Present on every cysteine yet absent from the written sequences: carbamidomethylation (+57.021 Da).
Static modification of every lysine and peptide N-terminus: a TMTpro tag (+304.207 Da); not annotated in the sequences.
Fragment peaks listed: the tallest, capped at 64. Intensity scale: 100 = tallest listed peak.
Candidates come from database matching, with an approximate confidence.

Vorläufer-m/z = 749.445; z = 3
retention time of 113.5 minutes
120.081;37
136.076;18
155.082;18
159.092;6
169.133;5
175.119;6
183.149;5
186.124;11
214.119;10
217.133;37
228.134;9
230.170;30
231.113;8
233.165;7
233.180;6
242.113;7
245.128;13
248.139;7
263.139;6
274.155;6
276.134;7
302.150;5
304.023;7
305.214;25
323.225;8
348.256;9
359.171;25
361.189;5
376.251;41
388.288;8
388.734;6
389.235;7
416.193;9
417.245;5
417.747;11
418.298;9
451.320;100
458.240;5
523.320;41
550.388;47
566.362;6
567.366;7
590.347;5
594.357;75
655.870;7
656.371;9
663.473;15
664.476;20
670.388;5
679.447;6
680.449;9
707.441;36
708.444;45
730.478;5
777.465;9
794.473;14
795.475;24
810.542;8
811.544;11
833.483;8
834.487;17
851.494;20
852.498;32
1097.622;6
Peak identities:
| m/z | ion |
|---|---|
| 451.320 | y1+ |
| 550.388 | y2+ |
| 663.473 | y3+ |
| 810.542 | y4+ |
| 376.251 | b1+ |
| 523.320 | b2+ |
| 594.357 | b3+ |
| 707.441 | b4+ |
| 794.473 | b5+ |
| 851.494 | b6+ |
| 833.483 | b6-H2O+ |
| 348.256 | a1+ |
| 566.362 | a3+ |
| 679.447 | a4+ |
| 155.082 | int GP |
| 186.124 | int NV-CO |
| 214.119 | int NV |
| 217.133 | int PF-CO |
| 228.134 | int VQ |
| 242.113 | int SGP |
| 245.128 | int PF |
| 248.139 | int QF-CO |
| 276.134 | int QF |
| 302.150 | int GPF |
| 359.171 | int PFN |
| 361.189 | int FNV |
| 416.193 | int GPFN |
| 458.240 | int PFNV |
| 120.081 | imm F |
| 305.214 | whole tag |
Proposed sequence: AFAISGPFNVQFLVK [almost certain, 99%]
PTMs: only the fixed ones
Molecular formula: C96[13C]14H170N20[15N]4O25
Theoretical neutral mass: 2245.3120 Da
Intensity explained: 64%
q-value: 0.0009
From protein: Carbamoyl-phosphate synthase [ammonia], mitochondrial (Cps1, P07756)
Protein positions: 1233-1247
Organism: Rattus norvegicus

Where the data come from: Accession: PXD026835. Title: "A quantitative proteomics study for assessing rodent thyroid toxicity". The sample was sourced from Rattus norvegicus. The digest was prepared with trypsin. These are HCD spectra acquired on Q Exactive HF.